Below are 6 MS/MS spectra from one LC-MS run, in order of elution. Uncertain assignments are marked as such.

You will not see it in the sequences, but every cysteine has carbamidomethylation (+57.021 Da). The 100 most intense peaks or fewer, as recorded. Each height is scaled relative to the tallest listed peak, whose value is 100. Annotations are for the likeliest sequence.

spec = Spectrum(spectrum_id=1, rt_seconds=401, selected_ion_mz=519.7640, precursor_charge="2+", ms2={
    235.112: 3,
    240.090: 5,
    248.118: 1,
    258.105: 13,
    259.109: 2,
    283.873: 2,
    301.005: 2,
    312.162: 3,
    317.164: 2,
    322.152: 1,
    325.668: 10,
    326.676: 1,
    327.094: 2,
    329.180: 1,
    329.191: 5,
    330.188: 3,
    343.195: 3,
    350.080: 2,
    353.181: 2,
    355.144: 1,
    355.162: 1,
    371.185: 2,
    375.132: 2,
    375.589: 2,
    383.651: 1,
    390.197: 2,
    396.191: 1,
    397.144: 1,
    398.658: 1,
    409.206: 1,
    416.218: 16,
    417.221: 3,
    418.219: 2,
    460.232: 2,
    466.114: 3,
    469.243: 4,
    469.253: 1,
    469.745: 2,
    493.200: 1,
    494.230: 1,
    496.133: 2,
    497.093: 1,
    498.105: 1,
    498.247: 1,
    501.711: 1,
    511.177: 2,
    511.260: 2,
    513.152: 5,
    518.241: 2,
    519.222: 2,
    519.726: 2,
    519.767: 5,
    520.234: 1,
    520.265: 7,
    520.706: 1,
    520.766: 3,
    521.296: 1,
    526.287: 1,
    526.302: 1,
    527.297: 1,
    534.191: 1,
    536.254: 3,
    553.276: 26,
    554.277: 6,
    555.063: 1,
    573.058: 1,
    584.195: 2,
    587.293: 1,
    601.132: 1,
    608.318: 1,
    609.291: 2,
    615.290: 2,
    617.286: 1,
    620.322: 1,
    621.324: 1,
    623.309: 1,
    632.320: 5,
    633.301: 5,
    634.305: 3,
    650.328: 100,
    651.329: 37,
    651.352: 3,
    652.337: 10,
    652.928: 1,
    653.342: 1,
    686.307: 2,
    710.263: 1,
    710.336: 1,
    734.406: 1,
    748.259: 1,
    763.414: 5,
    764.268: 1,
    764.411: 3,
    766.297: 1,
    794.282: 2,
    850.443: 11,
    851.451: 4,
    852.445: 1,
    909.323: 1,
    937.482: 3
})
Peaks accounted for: 329.19 y3; 416.22 y4; 553.28 y5; 650.33 y6; 325.67 y6 2+; 763.41 y7; 850.44 y8; 937.48 y9; 469.24 y9 2+; 623.31 b6; 312.16 b6 2+; 710.34 b7; 536.25 y5-NH3; 632.32 y6-H2O; 633.30 y6-NH3; 460.23 y9-H2O 2+; 258.11 b3-H2O; 371.19 b4-H2O; 248.12 a3; 511.26 precursor-NH3 2+; 519.77 precursor 2+; 259.11 b3-H2O isotope; 417.22 y4 isotope; 469.75 y9 2+ isotope; 554.28 y5 isotope; 634.31 y6-NH3 isotope; 651.33 y6 isotope; 652.34 y6 2nd isotope; 653.34 y6 3rd isotope; 764.41 y7 isotope; 851.45 y8 isotope
Peptide call: TSSLPHSPGR (near certain)
Modifications: none | Monoisotopic mass: 1037.5254 Da | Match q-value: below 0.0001 | Neutral mass: 1037.513 Da

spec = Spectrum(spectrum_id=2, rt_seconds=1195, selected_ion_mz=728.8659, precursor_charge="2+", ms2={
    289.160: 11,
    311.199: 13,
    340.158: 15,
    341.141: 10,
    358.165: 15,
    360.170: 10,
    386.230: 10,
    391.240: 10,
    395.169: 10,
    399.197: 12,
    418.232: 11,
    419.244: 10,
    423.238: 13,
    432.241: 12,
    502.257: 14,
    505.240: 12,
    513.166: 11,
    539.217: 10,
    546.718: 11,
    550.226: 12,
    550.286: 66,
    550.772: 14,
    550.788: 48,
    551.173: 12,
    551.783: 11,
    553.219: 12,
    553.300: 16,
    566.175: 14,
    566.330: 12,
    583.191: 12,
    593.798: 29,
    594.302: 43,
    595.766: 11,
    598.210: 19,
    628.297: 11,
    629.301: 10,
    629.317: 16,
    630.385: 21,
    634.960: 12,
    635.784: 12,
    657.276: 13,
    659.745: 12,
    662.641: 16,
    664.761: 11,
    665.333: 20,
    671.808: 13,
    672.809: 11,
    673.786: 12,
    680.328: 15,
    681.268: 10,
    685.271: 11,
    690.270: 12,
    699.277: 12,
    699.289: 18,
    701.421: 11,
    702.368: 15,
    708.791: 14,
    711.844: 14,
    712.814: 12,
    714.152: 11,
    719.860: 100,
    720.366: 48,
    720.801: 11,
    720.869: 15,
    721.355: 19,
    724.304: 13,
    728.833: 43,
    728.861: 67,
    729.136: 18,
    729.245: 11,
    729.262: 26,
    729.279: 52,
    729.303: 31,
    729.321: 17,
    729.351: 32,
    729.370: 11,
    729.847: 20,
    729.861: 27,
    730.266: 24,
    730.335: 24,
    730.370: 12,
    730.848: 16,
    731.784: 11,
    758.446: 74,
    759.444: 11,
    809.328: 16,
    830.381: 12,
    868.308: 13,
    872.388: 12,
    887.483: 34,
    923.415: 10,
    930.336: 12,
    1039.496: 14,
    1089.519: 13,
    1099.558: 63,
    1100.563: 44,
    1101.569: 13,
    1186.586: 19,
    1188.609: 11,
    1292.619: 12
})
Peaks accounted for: 418.23 y4; 630.39 y6; 701.42 y7; 758.45 y8; 887.48 y9; 1099.56 y11; 550.29 y11 2+; 1186.59 y12; 593.80 y12 2+; 629.32 y13 2+; 358.17 b4; 699.29 b7; 1039.50 b11; 340.16 b4-H2O; 341.14 b4-NH3; 553.22 b6-NH3; 681.27 b7-H2O; 809.33 b9-H2O; 719.86 precursor-H2O 2+; 728.86 precursor 2+; 550.79 y11 2+ isotope; 594.30 y12 2+ isotope; 720.37 precursor-H2O 2+ isotope; 720.87 precursor-H2O 2+ 2nd isotope; 759.44 y8 isotope; 1100.56 y11 isotope; 1101.57 y11 2nd isotope
Peptide call: QAASPDEGALVTAAR (near certain)
Modifications: none | Monoisotopic mass: 1455.7318 Da | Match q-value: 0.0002 | Neutral mass: 1455.717 Da

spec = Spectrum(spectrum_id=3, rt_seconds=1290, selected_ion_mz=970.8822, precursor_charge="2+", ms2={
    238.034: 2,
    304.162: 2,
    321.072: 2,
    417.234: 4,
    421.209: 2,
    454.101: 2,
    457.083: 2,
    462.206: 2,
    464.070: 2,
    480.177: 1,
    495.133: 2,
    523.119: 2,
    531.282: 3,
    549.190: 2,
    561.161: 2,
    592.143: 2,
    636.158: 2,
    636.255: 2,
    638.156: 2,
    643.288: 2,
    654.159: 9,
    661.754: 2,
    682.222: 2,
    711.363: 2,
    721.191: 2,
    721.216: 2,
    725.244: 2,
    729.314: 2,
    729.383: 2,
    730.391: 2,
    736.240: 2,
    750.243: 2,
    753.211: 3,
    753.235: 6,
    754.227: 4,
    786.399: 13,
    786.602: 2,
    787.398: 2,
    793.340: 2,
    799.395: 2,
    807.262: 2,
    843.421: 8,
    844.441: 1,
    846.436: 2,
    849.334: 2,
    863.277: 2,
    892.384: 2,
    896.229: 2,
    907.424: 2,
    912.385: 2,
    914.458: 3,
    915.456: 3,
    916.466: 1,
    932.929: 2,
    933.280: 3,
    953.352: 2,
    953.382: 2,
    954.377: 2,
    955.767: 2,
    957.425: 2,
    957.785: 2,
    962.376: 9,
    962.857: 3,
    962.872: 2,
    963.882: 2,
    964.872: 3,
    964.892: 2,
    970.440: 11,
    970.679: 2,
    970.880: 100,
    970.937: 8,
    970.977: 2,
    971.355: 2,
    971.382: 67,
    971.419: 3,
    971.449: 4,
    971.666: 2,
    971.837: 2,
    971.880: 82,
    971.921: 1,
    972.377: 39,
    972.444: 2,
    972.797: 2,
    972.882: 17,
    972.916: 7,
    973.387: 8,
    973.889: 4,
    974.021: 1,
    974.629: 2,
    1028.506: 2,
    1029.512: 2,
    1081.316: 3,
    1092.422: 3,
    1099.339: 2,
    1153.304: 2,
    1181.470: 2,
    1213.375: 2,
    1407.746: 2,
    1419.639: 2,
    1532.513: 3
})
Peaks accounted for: 304.16 y2; 417.23 y3; 531.28 y4; 729.38 y6; 786.40 y7; 843.42 y8; 914.46 y9; 1028.51 y10; 321.07 b2; 523.12 b4; 654.16 b5; 753.24 b6; 711.36 y6-H2O; 636.16 b5-H2O; 896.23 b7-NH3; 1081.32 b9-NH3; 962.38 precursor-NH3 2+; 970.88 precursor 2+; 730.39 y6 isotope; 787.40 y7 isotope; 915.46 y9 isotope; 916.47 y9 2nd isotope; 962.87 precursor-NH3 2+ isotope; 1029.51 y10 isotope
Peptide call: CCN[Deamidated]SMVCNAGGPTNLER (near certain)
Modifications: deamidation on N3 | Monoisotopic mass: 1939.7645 Da | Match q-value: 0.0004 | Neutral mass: 1939.750 Da

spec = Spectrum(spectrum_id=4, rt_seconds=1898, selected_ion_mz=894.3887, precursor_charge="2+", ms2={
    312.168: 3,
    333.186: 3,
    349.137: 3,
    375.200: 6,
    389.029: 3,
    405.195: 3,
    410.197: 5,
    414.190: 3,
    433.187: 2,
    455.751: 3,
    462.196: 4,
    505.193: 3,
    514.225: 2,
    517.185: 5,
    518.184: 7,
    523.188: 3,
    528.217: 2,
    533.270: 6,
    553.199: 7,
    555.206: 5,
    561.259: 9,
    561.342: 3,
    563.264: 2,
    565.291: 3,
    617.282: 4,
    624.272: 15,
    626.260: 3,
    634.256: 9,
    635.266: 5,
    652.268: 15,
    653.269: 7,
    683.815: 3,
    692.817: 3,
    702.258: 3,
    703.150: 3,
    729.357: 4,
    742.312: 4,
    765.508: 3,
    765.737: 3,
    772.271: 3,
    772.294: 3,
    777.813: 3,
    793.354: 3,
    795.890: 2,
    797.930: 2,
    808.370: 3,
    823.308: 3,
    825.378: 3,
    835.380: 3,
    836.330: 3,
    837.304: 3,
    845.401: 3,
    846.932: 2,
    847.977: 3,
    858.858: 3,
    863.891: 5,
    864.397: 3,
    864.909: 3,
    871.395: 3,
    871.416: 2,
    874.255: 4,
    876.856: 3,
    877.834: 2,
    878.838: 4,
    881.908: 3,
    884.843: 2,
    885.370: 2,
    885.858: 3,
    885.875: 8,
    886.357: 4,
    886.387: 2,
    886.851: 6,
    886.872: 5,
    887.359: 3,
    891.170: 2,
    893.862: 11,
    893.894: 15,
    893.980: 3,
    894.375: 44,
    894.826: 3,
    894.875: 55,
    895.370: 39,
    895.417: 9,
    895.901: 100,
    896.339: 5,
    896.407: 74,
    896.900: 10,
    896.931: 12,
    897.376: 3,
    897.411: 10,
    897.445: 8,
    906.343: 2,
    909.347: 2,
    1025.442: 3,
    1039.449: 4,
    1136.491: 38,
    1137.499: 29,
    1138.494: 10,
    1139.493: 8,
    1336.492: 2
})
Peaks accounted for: 565.29 y5; 808.37 y7; 1136.49 y10; 553.20 b5; 652.27 b6; 909.35 b8; 634.26 b6-H2O; 624.27 a6; 885.37 precursor-H2O 2+; 885.86 precursor-NH3 2+; 894.38 precursor 2+; 517.19 int. CVPC; 635.27 b6-H2O isotope; 653.27 b6 isotope; 886.36 precursor-NH3 2+ isotope; 886.85 precursor-NH3 2+ 2nd isotope; 887.36 precursor-NH3 2+ 3rd isotope; 894.88 precursor 2+ isotope; 895.37 precursor 2+ 2nd isotope; 1137.50 y10 isotope; 1138.49 y10 2nd isotope; 1139.49 y10 3rd isotope
Peptide call: FSASCVPCADQSSFPK (likely)
Neutral mass: 1786.763 Da

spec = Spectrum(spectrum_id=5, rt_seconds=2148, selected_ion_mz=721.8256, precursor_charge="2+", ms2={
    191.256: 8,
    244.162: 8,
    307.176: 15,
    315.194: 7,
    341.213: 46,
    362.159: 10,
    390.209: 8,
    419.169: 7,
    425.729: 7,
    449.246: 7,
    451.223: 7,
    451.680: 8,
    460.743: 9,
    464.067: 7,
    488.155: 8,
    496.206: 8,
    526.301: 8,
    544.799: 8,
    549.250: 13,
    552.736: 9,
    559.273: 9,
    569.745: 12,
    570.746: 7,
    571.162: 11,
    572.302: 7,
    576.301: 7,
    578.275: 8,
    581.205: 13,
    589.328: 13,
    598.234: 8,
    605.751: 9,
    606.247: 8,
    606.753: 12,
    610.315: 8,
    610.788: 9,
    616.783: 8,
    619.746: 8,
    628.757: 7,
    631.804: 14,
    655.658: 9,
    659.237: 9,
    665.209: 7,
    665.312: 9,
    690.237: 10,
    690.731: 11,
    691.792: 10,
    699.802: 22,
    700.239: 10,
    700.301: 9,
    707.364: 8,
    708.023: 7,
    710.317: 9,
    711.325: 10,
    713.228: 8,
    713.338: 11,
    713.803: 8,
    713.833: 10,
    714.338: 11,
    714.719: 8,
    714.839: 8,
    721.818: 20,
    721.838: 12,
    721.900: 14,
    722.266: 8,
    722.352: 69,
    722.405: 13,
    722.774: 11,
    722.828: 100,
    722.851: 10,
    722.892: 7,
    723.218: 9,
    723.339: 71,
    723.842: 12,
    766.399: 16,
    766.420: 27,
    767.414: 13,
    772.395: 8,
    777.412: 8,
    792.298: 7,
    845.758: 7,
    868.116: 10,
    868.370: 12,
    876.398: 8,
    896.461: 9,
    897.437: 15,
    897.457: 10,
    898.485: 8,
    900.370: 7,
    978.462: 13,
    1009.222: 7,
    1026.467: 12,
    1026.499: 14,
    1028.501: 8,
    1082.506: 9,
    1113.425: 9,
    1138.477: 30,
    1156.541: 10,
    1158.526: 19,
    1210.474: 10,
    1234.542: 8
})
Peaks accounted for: 244.16 y2; 341.21 y3; 766.40 y7; 897.46 y8; 1026.50 y9; 659.24 b6-H2O
Peptide call: DAVMEMN[Ammonia-loss]SIQPPK (long shot) or DAVMEMNSIQ[Ammonia-loss]PPK (long shot)
The doubt is over which residue is modified.
Neutral mass: 1441.637 Da

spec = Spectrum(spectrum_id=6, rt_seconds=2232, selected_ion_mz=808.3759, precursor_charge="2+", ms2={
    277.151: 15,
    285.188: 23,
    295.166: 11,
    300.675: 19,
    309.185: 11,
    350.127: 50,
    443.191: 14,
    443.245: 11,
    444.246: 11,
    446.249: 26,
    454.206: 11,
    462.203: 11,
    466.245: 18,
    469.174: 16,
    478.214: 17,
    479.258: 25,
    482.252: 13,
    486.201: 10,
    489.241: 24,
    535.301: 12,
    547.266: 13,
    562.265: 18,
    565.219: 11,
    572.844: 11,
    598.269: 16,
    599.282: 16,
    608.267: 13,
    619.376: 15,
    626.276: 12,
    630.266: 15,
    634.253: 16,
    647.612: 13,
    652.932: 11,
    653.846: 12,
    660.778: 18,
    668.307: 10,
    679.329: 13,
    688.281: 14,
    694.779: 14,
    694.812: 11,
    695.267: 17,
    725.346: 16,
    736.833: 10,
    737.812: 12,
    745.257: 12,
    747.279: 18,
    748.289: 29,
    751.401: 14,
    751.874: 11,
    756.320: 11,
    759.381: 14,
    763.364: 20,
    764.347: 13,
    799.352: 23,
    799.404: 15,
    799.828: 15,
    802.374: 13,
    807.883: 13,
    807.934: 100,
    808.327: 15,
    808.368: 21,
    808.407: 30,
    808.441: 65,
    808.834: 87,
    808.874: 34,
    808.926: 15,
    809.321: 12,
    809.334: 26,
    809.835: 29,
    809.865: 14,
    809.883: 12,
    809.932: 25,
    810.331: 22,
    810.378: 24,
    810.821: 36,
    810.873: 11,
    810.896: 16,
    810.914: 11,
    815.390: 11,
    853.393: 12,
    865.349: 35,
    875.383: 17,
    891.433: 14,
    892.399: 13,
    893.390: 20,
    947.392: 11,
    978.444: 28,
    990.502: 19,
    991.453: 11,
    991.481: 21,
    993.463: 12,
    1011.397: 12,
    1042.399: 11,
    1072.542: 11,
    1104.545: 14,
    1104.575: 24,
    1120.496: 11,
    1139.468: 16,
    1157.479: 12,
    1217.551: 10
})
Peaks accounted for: 479.26 y4; 763.36 y7; 891.43 y8; 990.50 y9; 350.13 b3; 626.28 b5; 725.35 b6; 853.39 b7; 764.35 y13-NH3 2+; 608.27 b5-H2O; 1120.50 b10-NH3
Peptide call: AYDYLVQNT[Dehydrated]SFANK (long shot) or AYDYLVQNTS[Dehydrated]FANK (long shot)
The doubt is over which residue is modified.
Neutral mass: 1614.737 Da

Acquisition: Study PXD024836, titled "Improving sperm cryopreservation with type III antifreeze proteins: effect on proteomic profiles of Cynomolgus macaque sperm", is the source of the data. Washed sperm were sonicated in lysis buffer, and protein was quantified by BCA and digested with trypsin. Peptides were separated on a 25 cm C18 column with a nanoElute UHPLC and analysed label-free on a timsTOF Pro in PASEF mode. Sample conditions: organism: Macaca fascicularis; material: sperm. Digest: trypsin. Instrument = timsTOF Pro.